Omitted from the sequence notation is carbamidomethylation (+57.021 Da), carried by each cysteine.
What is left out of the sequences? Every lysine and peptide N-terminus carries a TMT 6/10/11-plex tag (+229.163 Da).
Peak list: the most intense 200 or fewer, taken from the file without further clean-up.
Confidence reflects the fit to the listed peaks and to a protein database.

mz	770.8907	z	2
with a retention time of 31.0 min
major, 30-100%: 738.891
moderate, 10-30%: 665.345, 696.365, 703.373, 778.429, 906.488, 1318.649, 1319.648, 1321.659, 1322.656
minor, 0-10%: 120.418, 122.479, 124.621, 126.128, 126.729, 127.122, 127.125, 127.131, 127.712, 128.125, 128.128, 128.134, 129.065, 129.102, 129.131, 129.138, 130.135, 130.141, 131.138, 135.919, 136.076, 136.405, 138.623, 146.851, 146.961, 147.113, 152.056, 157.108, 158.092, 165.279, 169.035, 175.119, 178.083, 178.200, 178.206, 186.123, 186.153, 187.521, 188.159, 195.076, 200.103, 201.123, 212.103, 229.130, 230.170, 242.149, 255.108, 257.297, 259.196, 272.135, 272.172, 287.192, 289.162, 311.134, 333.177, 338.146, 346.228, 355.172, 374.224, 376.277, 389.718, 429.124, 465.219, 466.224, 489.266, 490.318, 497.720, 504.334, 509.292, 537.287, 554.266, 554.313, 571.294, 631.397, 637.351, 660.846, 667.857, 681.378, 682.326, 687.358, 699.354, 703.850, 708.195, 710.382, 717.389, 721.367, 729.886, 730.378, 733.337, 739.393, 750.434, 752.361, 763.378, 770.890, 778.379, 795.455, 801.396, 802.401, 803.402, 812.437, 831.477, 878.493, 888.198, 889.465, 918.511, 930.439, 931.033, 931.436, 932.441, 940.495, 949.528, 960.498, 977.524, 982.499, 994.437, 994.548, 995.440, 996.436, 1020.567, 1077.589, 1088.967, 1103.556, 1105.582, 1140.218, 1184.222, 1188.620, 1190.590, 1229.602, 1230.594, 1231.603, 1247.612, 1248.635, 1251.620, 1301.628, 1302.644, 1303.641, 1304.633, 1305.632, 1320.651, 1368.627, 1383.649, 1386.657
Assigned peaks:
738.891  prec-CH4SO 2+
665.345  b4
906.488  b6
778.429  b5
126.128  reporter ion
128.128  reporter ion
770.890  prec 2+
977.524  b7
130.135  reporter ion
230.170  whole tag
129.138  reporter ion
127.131  reporter ion
537.287  b3
128.134  reporter ion
1105.582  b8
130.141  reporter ion
127.125  reporter ion
175.119  y1
750.434  a5
1190.590  y10-CH4SO
509.292  a3
812.437  y7-CH4SO
878.493  a6
374.224  b2
129.131  reporter ion
699.354  y6-CH4SO
1103.556  y9-CH4SO
637.351  a4
1077.589  a8
940.495  y8-CH4SO
131.138  reporter ion
287.192  b1
571.294  y5-CH4SO
289.162  y2
346.228  a2
272.135  y2-NH3
1188.620  b9-CH4SO
158.092  y1-NH3
739.393  prec-CH4SO 2+ 13C
259.196  a1
949.528  a7
889.465  b6-NH3
960.498  b7-NH3
136.076  Imm-Y
128.125  reporter ion
127.122  reporter ion
157.108  y1-H2O
Shortlist:
1) GSYQLQAQM[Oxidation]NR [firm, 99%]
Explained intensity: 59%
Bond coverage: 10 of 10
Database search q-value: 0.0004
Organism: Mus musculus
Neutral mass: 1539.767 Da

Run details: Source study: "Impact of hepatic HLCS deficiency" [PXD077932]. Sample organism: Mus musculus. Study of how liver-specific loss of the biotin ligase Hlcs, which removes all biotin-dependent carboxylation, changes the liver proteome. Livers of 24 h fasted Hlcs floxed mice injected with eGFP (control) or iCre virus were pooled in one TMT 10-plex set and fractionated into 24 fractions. The sample: run type: fraction series; material: liver; genotype: Hlcs floxed; time: 24 h fasted; tmt mix: eGFP-injected control and iCre-injected Hlcs liver knockout; fraction: 20. Cleavage enzyme: trypsin. MS2 spectra: HCD, acquired on Orbitrap Fusion Lumos.